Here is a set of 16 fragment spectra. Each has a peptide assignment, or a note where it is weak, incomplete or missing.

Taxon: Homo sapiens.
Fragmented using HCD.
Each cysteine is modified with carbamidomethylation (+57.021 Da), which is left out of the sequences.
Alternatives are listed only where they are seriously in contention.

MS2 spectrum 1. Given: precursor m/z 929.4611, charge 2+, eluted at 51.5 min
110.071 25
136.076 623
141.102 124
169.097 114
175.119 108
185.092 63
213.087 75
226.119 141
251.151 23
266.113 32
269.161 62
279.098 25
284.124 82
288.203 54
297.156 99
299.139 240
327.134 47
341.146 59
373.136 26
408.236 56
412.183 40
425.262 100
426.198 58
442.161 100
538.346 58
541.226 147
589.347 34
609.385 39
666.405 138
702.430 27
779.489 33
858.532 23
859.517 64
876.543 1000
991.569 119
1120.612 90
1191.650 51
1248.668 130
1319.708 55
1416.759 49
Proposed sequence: YYDPAGAEDPLGAIHLR
Probability: 0.99
Theoretical neutral mass: 1856.9057 Da
Matched intensity: 96%
From protein: Pleckstrin (PLEK, P08567)
Residues: 277-293
Protein's organism: Homo sapiens
Stretches of unproven order: none
Matched peaks: 175.119 (y1) | 288.203 (y2) | 425.262 (y3) | 538.346 (y4) | 609.385 (y5) | 666.405 (y6) | 779.489 (y7) | 876.543 (y8) | 991.569 (y9) | 1120.612 (y10) | 1191.650 (y11) | 1248.668 (y12) | 1319.708 (y13) | 1416.759 (y14) | 327.134 (b2) | 442.161 (b3) | 408.236 (y3-NH3) | 859.517 (y8-NH3) | 299.139 (a2) | 141.102 (int(PA-CO)) | 169.097 (int(PA)) | 185.092 (int(DP-CO)) | 213.087 (int(DP)) | 226.119 (int(PAG)) | 251.151 (int(IH)) | 279.098 (int(YD)) | 284.124 (int(DPA)) | 297.156 (int(PAGA)) | 341.146 (int(DPAG)) | 373.136 (int(GAED)) | 426.198 (int(PAGAE)) | 541.226 (int(PAGAED)) | 589.347 (int(PLGAIH)) | 110.071 (H immonium) | 136.076 (Y immonium)

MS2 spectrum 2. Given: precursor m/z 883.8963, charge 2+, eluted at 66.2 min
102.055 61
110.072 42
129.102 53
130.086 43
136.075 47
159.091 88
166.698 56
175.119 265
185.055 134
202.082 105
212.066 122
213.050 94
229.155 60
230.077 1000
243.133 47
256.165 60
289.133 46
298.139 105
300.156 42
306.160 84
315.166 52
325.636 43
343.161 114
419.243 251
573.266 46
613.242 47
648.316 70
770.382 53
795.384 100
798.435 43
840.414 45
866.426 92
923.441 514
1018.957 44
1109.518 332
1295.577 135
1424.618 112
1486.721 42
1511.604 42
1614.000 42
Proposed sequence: DNIEGEWGAFNDIMR
Probability: 0.99
Theoretical neutral mass: 1765.7730 Da
Matched intensity: 78%
From protein: Cytoplasmic dynein 1 heavy chain 1 (DYNC1H1, Q14204)
Residues: 1212-1226
Protein's organism: Homo sapiens
Stretches of unproven order: D1-N2, G5-E6, N11-D12
Matched peaks: 175.119 (y1) | 306.160 (y2) | 419.243 (y3) | 648.316 (y5) | 795.384 (y6) | 866.426 (y7) | 923.441 (y8) | 1109.518 (y9) | 1295.577 (y11) | 1424.618 (y12) | 230.077 (b2) | 343.161 (b3) | 289.133 (y2-NH3) | 212.066 (b2-H2O) | 213.050 (b2-NH3) | 202.082 (a2) | 315.166 (a3) | 243.133 (int(IE)) | 300.156 (int(IEG)) | 102.055 (E immonium) | 159.091 (W immonium)

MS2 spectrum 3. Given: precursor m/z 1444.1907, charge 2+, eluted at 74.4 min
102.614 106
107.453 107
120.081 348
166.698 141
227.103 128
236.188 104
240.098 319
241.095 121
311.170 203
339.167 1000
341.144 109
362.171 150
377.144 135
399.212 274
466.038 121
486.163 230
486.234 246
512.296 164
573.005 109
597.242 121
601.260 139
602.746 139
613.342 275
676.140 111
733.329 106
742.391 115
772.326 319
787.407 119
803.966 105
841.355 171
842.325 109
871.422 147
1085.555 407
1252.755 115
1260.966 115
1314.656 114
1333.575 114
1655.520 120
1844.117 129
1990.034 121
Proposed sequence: [Gln->pyro-Glu]-QQVFDNGSIYNPEVLDITEETLHSR
Probability: 0.90
Theoretical neutral mass: 2886.3672 Da
Matched intensity: 65%
From protein: Large ribosomal subunit protein uL10 (RPLP0, P05388)
Residues: 190-214
Protein's organism: Homo sapiens
Stretches of unproven order: Q1-Q2, N6-G7, S8-D16, I17-T18, H23-R25
Matched peaks: 399.212 (y3) | 512.296 (y4) | 613.342 (y5) | 742.391 (y6) | 871.422 (y7) | 1085.555 (y9) | 240.098 (b2) | 339.167 (b3) | 486.234 (b4) | 601.260 (b5) | 772.326 (b7) | 841.355 (b8-H2O) | 842.325 (b8-NH3) | 311.170 (a3) | 227.103 (int(PE)) | 341.144 (int(NPE)) | 362.171 (int(VFD)) | 377.144 (int(FDN)) | 120.081 (F immonium)

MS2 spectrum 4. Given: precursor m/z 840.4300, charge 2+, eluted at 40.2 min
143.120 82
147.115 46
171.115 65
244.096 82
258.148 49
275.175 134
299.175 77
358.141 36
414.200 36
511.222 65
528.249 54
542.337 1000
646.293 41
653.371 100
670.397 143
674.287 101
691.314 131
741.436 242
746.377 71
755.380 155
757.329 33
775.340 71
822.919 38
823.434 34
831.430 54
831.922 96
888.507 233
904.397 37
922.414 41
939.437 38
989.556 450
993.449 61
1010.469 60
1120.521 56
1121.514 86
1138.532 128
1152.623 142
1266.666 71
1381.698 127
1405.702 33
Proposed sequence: GIQDNYTFAQPGIQK
Probability: 0.99
Theoretical neutral mass: 1678.8315 Da
Matched intensity: 96%
From protein: TBC1 domain family member 22B (TBC1D22B, Q9NU19)
Residues: 361-375
Protein's organism: Homo sapiens
Stretches of unproven order: G1-I2, P11-I13
Matched peaks: 147.115 (y1) | 275.175 (y2) | 542.337 (y5) | 670.397 (y6) | 741.436 (y7) | 888.507 (y8) | 989.556 (y9) | 1152.623 (y10) | 1266.666 (y11) | 1381.698 (y12) | 755.380 (y13++) | 171.115 (b2) | 299.175 (b3) | 414.200 (b4) | 528.249 (b5) | 691.314 (b6) | 939.437 (b8) | 1010.469 (b9) | 1138.532 (b10) | 1405.702 (b13) | 258.148 (y2-NH3) | 653.371 (y6-NH3) | 746.377 (y13-H2O++) | 511.222 (b5-NH3) | 674.287 (b6-NH3) | 775.340 (b7-NH3) | 922.414 (b8-NH3) | 993.449 (b9-NH3) | 1120.521 (b10-H2O) | 1121.514 (b10-NH3) | 143.120 (a2) | 831.430 (precursor-H2O++) | 831.922 (precursor-NH3++) | 244.096 (int(QD)) | 358.141 (int(QDN))

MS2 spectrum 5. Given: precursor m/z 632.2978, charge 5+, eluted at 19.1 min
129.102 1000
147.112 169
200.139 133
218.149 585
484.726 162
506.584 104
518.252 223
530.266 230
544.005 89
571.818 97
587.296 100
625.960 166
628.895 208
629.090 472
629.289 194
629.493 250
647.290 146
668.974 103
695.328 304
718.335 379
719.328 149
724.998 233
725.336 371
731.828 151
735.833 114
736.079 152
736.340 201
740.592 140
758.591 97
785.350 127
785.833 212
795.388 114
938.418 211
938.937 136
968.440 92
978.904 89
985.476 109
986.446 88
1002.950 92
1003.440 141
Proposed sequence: KADAGKEGNNPAEN[Deamidated]GDAKTDQAQKAEGAGDAK
Probability: 0.80
Matched peaks: 147.112 (y1) | 218.149 (y2) | 518.252 (y6) | 647.290 (y7) | 718.335 (y8) | 587.296 (y12++) | 695.328 (y14++) | 506.584 (y15+++) | 530.266 (y16+++) | 625.960 (y19+++) | 1002.950 (y20++) | 668.974 (y20+++) | 724.998 (y22+++) | 200.139 (b2) | 985.476 (b10) | 785.350 (b16++) | 129.102 (y1-H2O) | 629.289 (y7-H2O) | 968.440 (b10-NH3) | 484.726 (b10-NH3++) | 719.328 (b15-NH3++) | 628.895 (precursor-NH3^5) | 629.090 (precursor-NH3^5 iso1) | 725.336 (y22+++ iso1)

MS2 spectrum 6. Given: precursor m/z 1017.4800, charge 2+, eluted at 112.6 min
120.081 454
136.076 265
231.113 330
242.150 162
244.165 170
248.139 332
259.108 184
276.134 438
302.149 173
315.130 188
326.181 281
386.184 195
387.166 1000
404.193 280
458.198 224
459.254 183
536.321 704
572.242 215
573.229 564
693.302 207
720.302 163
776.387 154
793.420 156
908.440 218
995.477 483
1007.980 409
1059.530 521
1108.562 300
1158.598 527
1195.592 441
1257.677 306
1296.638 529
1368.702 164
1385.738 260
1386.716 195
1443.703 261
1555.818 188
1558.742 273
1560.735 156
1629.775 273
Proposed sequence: QFQADFTSLSDQEPLHVA isolated at M+1
Probability: 0.90
Theoretical neutral mass: 2031.9538 Da
Matched intensity: 70%
From protein: Plasminogen activator inhibitor 1 (SERPINE1, P05121)
Residues: 324-341
Protein's organism: Homo sapiens
Stretches of unproven order: Q1-F2, Q12-E13, P14-L15, H16-A18
Matched peaks: 326.181 (y3) | 536.321 (y5) | 793.420 (y7) | 908.440 (y8) | 995.477 (y9) | 1108.562 (y10) | 1195.592 (y11) | 1296.638 (y12) | 1443.703 (y13) | 1558.742 (y14) | 1629.775 (y15) | 276.134 (b2) | 404.193 (b3) | 776.387 (y7-NH3) | 259.108 (b2-NH3) | 386.184 (b3-H2O) | 387.166 (b3-NH3) | 458.198 (b4-NH3) | 572.242 (b5-H2O) | 573.229 (b5-NH3) | 720.302 (b6-NH3) | 248.139 (a2) | 1007.980 (precursor-H2O++) | 315.130 (int(QAD)) | 120.081 (F immonium)

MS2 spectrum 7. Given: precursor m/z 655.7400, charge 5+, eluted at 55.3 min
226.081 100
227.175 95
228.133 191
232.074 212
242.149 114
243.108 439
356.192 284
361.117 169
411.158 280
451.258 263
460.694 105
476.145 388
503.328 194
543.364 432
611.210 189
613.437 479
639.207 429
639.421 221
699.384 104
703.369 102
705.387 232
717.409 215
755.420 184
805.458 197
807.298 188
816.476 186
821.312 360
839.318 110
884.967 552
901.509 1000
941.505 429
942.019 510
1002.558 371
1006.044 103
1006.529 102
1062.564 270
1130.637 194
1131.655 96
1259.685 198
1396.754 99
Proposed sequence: CAEDYLSVVLNQLCVLHEKTPVSDRVTK isolated at M+1
Probability: 0.90
Theoretical neutral mass: 3272.6533 Da
Matched intensity: 66%
From protein: Albumin (ALB, P02768)
Residues: 472-499
Protein's organism: Homo sapiens
Stretches of unproven order: C1-A2, L6-S7, V8-L10, N11-Q12, C14-V15, P21-V22, S23-D24, R25-K28
Matched peaks: 503.328 (y4) | 705.387 (y6) | 901.509 (y8) | 451.258 (y8++) | 1002.558 (y9) | 1130.637 (y10) | 1259.685 (y11) | 1396.754 (y12) | 755.420 (y13++) | 884.967 (y15++) | 941.505 (y16++) | 1062.564 (y18++) | 232.074 (b2) | 361.117 (b3) | 476.145 (b4) | 639.207 (b5) | 839.318 (b7) | 821.312 (b7-H2O) | 611.210 (a5) | 228.133 (int(LN)) | 242.149 (int(QL)) | 243.108 (int(NQ)) | 356.192 (int(LNQ))

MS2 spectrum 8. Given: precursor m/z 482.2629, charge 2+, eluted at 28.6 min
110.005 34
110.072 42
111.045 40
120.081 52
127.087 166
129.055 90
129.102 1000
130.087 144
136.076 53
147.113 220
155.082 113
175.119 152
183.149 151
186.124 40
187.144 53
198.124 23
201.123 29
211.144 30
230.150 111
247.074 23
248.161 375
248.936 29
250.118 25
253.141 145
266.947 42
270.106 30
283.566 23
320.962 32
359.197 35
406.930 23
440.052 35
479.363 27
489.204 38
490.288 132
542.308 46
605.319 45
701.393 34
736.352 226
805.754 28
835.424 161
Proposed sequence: KVMDLETK
Probability: 0.99
Theoretical neutral mass: 962.5107 Da
Matched intensity: 61%
From protein: NHL repeat-containing protein 2 (NHLRC2, Q8NBF2)
Residues: 557-564
Protein's organism: Homo sapiens
Stretches of unproven order: L5-E6
Matched peaks: 147.113 (y1) | 248.161 (y2) | 490.288 (y4) | 605.319 (y5) | 736.352 (y6) | 835.424 (y7) | 129.102 (y1-H2O) | 130.087 (y1-NH3) | 230.150 (y2-H2O) | 359.197 (y3-H2O) | 211.144 (b2-NH3) | 489.204 (int(MDLE))

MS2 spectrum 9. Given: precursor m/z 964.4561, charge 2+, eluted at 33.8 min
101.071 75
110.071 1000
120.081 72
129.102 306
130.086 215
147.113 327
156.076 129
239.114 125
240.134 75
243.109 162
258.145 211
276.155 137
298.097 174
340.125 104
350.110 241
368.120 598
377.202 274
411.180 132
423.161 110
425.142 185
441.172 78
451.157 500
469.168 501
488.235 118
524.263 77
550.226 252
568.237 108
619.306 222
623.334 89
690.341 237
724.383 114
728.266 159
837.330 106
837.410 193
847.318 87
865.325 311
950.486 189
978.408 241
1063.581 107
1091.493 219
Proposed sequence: DDHTVCHLLFANQTEK
Probability: 0.99
Theoretical neutral mass: 1926.8894 Da
Matched intensity: 92%
From protein: NADH-cytochrome b5 reductase 3 (CYB5R3, P00387)
Residues: 199-214
Protein's organism: Homo sapiens
Stretches of unproven order: D1-H3, N12-Q13
Matched peaks: 147.113 (y1) | 276.155 (y2) | 377.202 (y3) | 619.306 (y5) | 690.341 (y6) | 837.410 (y7) | 950.486 (y8) | 1063.581 (y9) | 368.120 (b3) | 469.168 (b4) | 568.237 (b5) | 728.266 (b6) | 865.325 (b7) | 978.408 (b8) | 1091.493 (b9) | 129.102 (y1-H2O) | 130.086 (y1-NH3) | 258.145 (y2-H2O) | 488.235 (y4-NH3) | 350.110 (b3-H2O) | 451.157 (b4-H2O) | 550.226 (b5-H2O) | 847.318 (b7-H2O) | 340.125 (a3) | 441.172 (a4) | 837.330 (a7) | 239.114 (int(HT)) | 243.109 (int(NQ)) | 298.097 (int(CH)) | 411.180 (int(CHL)) | 524.263 (int(CHLL)) | 101.071 (Q immonium) | 110.071 (H immonium) | 120.081 (F immonium)

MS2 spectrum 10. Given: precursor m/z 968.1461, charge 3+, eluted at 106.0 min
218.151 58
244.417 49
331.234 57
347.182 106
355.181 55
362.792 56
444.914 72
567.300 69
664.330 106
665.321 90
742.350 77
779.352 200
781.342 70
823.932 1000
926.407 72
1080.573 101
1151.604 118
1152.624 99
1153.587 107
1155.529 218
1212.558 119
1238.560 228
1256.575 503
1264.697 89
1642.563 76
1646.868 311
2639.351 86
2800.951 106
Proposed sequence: HINPAMDFTQTPPGMLALDNMLYLAK
Probability: 0.90
Theoretical neutral mass: 2901.4227 Da
Matched intensity: 74%
From protein: Engulfment and cell motility protein 2 (ELMO2, Q96JJ3)
Residues: 357-382
Protein's organism: Homo sapiens
Stretches of unproven order: H1-M6, F8-Q10, P12-M15, L18-Y23, A25-K26
Matched peaks: 218.151 (y2) | 331.234 (y3) | 1080.573 (y9) | 1151.604 (y10) | 1264.697 (y11) | 1646.868 (y15) | 823.932 (y15++) | 664.330 (b6) | 779.352 (b7) | 1155.529 (b10) | 1256.575 (b11) | 567.300 (y10-H2O++) | 347.182 (b3-H2O) | 1238.560 (b11-H2O)

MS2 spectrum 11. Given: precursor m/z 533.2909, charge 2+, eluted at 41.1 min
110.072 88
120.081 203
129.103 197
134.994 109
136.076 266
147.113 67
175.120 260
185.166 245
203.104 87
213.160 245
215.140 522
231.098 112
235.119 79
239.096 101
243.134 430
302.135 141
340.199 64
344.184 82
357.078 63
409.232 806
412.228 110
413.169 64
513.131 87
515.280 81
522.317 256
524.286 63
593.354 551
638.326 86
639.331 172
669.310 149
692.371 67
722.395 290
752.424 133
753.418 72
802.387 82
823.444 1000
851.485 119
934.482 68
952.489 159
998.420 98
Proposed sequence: LETEALPHR
Probability: 0.99
Theoretical neutral mass: 1064.5615 Da
Matched intensity: 67%
From protein: Zinc finger protein 354C (ZNF354C, Q86Y25)
Residues: 89-97
Protein's organism: Homo sapiens
Stretches of unproven order: P7-H8
Matched peaks: 175.120 (y1) | 409.232 (y3) | 522.317 (y4) | 593.354 (y5) | 722.395 (y6) | 823.444 (y7) | 412.228 (y7++) | 952.489 (y8) | 243.134 (b2) | 344.184 (b3) | 934.482 (y8-H2O) | 639.331 (b6-H2O) | 215.140 (a2) | 524.286 (precursor-H2O++) | 203.104 (int(ET-CO)) | 231.098 (int(ET)) | 235.119 (int(PH)) | 302.135 (int(TEA)) | 110.072 (H immonium)

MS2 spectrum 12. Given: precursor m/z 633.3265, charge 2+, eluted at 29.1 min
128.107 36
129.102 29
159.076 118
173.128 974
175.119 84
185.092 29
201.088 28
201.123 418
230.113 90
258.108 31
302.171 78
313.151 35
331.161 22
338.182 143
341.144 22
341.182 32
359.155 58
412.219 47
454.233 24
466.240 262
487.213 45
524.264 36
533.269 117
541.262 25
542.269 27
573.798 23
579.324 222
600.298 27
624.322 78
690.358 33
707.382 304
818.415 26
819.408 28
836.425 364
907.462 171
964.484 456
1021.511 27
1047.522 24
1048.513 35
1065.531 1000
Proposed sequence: TVTGAEQIQYR
Probability: 0.99
Theoretical neutral mass: 1264.6412 Da
Matched intensity: 94%
From protein: Calpain-13 (CAPN13, Q6MZZ7)
Residues: 252-262
Protein's organism: Homo sapiens
Stretches of unproven order: T1-V2
Matched peaks: 175.119 (y1) | 338.182 (y2) | 466.240 (y3) | 579.324 (y4) | 707.382 (y5) | 836.425 (y6) | 907.462 (y7) | 454.233 (y7++) | 964.484 (y8) | 1065.531 (y9) | 533.269 (y9++) | 201.123 (b2) | 302.171 (b3) | 690.358 (y5-NH3) | 818.415 (y6-H2O) | 1047.522 (y9-H2O) | 1048.513 (y9-NH3) | 524.264 (y9-H2O++) | 573.798 (y10-H2O++) | 341.182 (b4-H2O) | 412.219 (b5-H2O) | 541.262 (b6-H2O) | 173.128 (a2) | 624.322 (precursor-H2O++) | 159.076 (int(TG)) | 201.088 (int(AE)) | 230.113 (int(TGA)) | 258.108 (int(EQ)) | 359.155 (int(TGAE))

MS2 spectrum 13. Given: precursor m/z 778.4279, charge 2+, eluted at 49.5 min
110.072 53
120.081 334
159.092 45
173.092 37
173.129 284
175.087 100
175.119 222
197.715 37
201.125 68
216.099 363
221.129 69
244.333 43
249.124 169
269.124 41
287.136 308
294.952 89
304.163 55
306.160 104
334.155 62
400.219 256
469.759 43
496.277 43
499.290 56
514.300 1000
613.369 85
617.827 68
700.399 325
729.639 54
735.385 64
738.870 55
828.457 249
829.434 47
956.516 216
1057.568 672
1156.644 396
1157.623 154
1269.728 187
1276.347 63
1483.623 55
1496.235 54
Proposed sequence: NTALVTQQSVPIER
Probability: 0.99
Theoretical neutral mass: 1554.8366 Da
Matched intensity: 73%
From protein: Zinc finger protein 354C (ZNF354C, Q86Y25)
Residues: 172-185
Protein's organism: Homo sapiens
Stretches of unproven order: N1-T2, P11-I12
Matched peaks: 175.119 (y1) | 304.163 (y2) | 514.300 (y4) | 613.369 (y5) | 700.399 (y6) | 828.457 (y7) | 956.516 (y8) | 1057.568 (y9) | 1156.644 (y10) | 1269.728 (y11) | 216.099 (b2) | 287.136 (b3) | 400.219 (b4) | 499.290 (b5) | 469.759 (y8-H2O++) | 269.124 (b3-H2O) | 173.092 (int(TA)) | 173.129 (int(VT-CO)) | 201.125 (int(VT))

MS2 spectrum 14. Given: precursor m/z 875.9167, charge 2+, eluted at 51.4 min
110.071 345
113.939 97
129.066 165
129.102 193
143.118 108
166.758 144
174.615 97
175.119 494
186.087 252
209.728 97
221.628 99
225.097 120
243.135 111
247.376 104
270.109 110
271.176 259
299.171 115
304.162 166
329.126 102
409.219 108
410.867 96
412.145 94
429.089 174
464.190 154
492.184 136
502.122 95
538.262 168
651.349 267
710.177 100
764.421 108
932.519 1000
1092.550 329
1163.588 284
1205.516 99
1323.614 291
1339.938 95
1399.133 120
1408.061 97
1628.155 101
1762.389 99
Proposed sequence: AGGLECACPALLEYAR
Probability: 0.99
Theoretical neutral mass: 1749.8178 Da
Matched intensity: 55%
From protein: von Willebrand factor (VWF, P04275)
Residues: 258-273
Protein's organism: Homo sapiens
Stretches of unproven order: A1-G2, P9-L11, Y14-A15
Matched peaks: 175.119 (y1) | 409.219 (y3) | 538.262 (y4) | 651.349 (y5) | 932.519 (y8) | 1092.550 (y9) | 1163.588 (y10) | 1323.614 (y11) | 129.066 (b2) | 186.087 (b3) | 299.171 (b4) | 271.176 (a4) | 243.135 (int(LE)) | 329.126 (int(ACP))

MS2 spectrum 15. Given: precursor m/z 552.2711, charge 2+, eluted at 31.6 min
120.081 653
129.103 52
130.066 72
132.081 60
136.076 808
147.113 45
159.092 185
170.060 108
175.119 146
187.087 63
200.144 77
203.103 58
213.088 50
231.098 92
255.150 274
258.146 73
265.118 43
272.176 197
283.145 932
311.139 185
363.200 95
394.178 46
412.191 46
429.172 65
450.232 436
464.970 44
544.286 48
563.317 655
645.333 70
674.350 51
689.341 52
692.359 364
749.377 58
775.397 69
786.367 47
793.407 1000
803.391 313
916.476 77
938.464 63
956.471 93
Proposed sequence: FYTELSSTR
Probability: 0.99
Theoretical neutral mass: 1102.5295 Da
Matched intensity: 75%
From protein: C-reactive protein (CRP, P02741)
Residues: 57-65
Protein's organism: Homo sapiens
Stretches of unproven order: S7-T8
Matched peaks: 175.119 (y1) | 363.200 (y3) | 450.232 (y4) | 563.317 (y5) | 692.359 (y6) | 793.407 (y7) | 956.471 (y8) | 311.139 (b2) | 412.191 (b3) | 674.350 (y6-H2O) | 775.397 (y7-H2O) | 938.464 (y8-H2O) | 394.178 (b3-H2O) | 283.145 (a2) | 203.103 (int(TE-CO)) | 213.088 (int(TE-H2O)) | 231.098 (int(TE)) | 265.118 (int(YT)) | 120.081 (F immonium) | 136.076 (Y immonium)

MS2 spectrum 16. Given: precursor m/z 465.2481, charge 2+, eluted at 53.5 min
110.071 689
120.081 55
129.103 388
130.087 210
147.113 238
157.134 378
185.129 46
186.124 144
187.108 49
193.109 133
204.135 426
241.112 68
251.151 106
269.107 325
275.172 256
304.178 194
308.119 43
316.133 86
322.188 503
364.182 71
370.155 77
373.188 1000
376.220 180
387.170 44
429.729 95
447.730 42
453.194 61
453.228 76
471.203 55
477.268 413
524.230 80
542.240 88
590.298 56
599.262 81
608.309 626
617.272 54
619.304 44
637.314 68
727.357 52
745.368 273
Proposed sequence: ALHMTTAGK
Probability: 0.99
Theoretical neutral mass: 928.4800 Da
Matched intensity: 90%
From protein: Recoverin (RCVRN, P35243)
Residues: 89-97
Protein's organism: Homo sapiens
Stretches of unproven order: none
Matched peaks: 147.113 (y1) | 204.135 (y2) | 275.172 (y3) | 376.220 (y4) | 477.268 (y5) | 608.309 (y6) | 745.368 (y7) | 373.188 (y7++) | 429.729 (y8++) | 185.129 (b2) | 322.188 (b3) | 453.228 (b4) | 129.103 (y1-H2O) | 130.087 (y1-NH3) | 186.124 (y2-H2O) | 187.108 (y2-NH3) | 590.298 (y6-H2O) | 727.357 (y7-H2O) | 364.182 (y7-H2O++) | 304.178 (b3-H2O) | 637.314 (b6-H2O) | 157.134 (a2) | 241.112 (int(HM-CO)) | 251.151 (int(LH)) | 269.107 (int(HM)) | 370.155 (int(HMT)) | 471.203 (int(HMTT)) | 110.071 (H immonium)